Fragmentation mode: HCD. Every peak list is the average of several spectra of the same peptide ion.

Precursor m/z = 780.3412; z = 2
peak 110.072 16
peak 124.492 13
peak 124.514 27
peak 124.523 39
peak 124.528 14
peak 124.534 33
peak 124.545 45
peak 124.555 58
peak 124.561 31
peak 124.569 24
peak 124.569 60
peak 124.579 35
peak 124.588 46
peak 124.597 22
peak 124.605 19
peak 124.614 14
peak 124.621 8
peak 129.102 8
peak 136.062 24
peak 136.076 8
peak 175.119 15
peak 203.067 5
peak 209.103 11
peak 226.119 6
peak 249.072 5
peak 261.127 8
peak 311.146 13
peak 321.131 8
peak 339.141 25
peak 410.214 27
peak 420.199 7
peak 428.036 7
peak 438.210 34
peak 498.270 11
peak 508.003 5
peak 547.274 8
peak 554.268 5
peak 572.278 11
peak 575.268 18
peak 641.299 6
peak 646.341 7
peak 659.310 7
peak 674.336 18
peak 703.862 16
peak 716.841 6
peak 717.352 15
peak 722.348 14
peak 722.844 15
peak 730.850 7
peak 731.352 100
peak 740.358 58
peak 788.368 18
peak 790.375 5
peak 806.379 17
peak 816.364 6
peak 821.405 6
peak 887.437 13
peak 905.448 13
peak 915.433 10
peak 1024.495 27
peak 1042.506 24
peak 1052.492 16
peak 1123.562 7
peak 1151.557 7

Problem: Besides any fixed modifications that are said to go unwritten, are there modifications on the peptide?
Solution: Yes, phosphorylation on S9.

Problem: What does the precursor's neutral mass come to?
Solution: Mass (neutral) 1558.668 Da, computed as (m/z − 1.00728) × 2.

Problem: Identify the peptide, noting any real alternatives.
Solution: GGSHVHVFS[Phospho]PNGER [high, 99%]

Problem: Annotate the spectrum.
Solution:
* 175.119 = y(1)
* 572.278 = y(5)
* 339.141 = b(4)
* 438.210 = b(5)
* 575.268 = b(6)
* 674.336 = b(7)
* 821.405 = b(8)
* 554.268 = y(5)-H2O
* 641.299 = y(6)-H3PO4
* 788.368 = y(7)-H3PO4
* 887.437 = y(8)-H3PO4
* 1024.495 = y(9)-H3PO4
* 1123.562 = y(10)-H3PO4
* 321.131 = b(4)-H2O
* 420.199 = b(5)-H2O
* 311.146 = a(4)
* 410.214 = a(5)
* 547.274 = a(6)
* 646.341 = a(7)
* 731.352 = prec-H3PO4++
* 110.072 = imm H

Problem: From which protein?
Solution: Uncharacterized protein YidR (yidR, P31455), residues 136 to 149.

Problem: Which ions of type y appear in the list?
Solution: y1 and y5.

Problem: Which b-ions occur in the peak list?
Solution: b4, b5, b6, b7 and b8.

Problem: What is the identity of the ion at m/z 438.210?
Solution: The peak at m/z 438.210 belongs to b(5), i.e. the first 5 residues (GGSHV), charge 1+.